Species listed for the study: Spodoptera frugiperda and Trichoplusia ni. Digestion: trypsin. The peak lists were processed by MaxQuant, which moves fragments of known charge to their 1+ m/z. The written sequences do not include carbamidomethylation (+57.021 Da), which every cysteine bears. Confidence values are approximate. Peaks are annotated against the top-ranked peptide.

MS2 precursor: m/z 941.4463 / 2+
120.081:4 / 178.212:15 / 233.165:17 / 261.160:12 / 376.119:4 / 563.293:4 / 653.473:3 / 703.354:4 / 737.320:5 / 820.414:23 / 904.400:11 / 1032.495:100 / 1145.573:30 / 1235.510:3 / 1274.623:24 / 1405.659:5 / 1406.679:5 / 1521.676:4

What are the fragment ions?
563.293  y4
820.414  y6 +AW
1032.495  y8 +PD
1145.573  y9 +L
1274.623  y10 +E
1405.659  y11 +M
261.160  b2 +LF
737.320  b6
233.165  a2
376.119  internal DME
120.081  imm(F)

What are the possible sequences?
- LFTDMELPDAWEMRK | almost certain

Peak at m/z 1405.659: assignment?
Peak m/z 1405.659 -> y11: the last 11 residues (MELPDAWEMRK), charge 1+.

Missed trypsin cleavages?
1: after R14.